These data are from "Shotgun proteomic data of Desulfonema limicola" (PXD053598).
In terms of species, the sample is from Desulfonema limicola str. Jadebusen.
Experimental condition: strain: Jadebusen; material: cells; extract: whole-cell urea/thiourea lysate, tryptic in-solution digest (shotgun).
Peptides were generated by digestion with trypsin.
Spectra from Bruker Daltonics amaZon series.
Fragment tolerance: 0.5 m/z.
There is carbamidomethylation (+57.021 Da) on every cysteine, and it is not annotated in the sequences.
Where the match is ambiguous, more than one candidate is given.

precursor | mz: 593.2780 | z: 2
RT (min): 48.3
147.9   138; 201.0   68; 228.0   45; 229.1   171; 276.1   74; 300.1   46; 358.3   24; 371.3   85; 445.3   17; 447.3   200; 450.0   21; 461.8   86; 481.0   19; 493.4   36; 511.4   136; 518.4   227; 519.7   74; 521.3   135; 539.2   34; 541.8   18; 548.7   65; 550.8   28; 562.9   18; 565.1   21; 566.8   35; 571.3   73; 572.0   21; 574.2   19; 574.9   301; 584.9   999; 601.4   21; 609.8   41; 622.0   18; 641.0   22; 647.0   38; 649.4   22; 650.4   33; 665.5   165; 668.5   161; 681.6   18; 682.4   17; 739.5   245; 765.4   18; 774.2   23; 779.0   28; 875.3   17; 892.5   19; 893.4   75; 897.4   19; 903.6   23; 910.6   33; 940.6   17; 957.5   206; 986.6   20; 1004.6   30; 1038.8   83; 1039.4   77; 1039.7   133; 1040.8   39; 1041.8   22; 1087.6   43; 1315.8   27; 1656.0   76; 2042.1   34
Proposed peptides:
1. VEEYFAGNKE, probability 99%
Molecular formula: C53H76N12O19; Calculated monoisotopic mass: 1184.5350 Da; Cleavages seen: 7 of 9; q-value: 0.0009; From protein: Uncharacterized protein (dnl_32720, A0A975GH24); Species: Desulfonema limicola; Measured neutral mass: 1184.541 Da; Order not shown by the fragments: V1-E2, G7-N8
Peak annotations:
147.9   138 "y1"; 201.0   68 "n/a"; 228.0   45 "n/a"; 229.1   171 "b2"; 276.1   74 "y2"; 300.1   46 "n/a"; 358.3   24 "b3"; 371.3   85 "n/a"; 445.3   17 "n/a"; 447.3   200 "y4"; 450.0   21 "n/a"; 461.8   86 "n/a"; 481.0   19 "n/a"; 493.4   36 "a4"; 511.4   136 "n/a"; 518.4   227 "y5"; 519.7   74 "n/a"; 521.3   135 "b4"; 539.2   34 "n/a"; 541.8   18 "n/a"; 548.7   65 "n/a"; 550.8   28 "n/a"; 562.9   18 "n/a"; 565.1   21 "n/a"; 566.8   35 "n/a"; 571.3   73 "n/a"; 572.0   21 "n/a"; 574.2   19 "n/a"; 574.9   301 "n/a"; 584.9   999 "n/a"; 601.4   21 "n/a"; 609.8   41 "n/a"; 622.0   18 "n/a"; 641.0   22 "n/a"; 647.0   38 "n/a"; 649.4   22 "n/a"; 650.4   33 "b5-H2O"; 665.5   165 "y6"; 668.5   161 "b5"; 681.6   18 "n/a"; 682.4   17 "n/a"; 739.5   245 "b6"; 765.4   18 "n/a"; 774.2   23 "n/a"; 779.0   28 "n/a"; 875.3   17 "n/a"; 892.5   19 "b8-H2O"; 893.4   75 "b8-NH3"; 897.4   19 "n/a"; 903.6   23 "n/a"; 910.6   33 "b8"; 940.6   17 "n/a"; 957.5   206 "y8"; 986.6   20 "n/a"; 1004.6   30 "n/a"; 1038.8   83 "b9"; 1039.4   77 "n/a"; 1039.7   133 "n/a"; 1040.8   39 "n/a"; 1041.8   22 "n/a"; 1087.6   43 "n/a"; 1315.8   27 "n/a"; 1656.0   76 "n/a"; 2042.1   34 "n/a"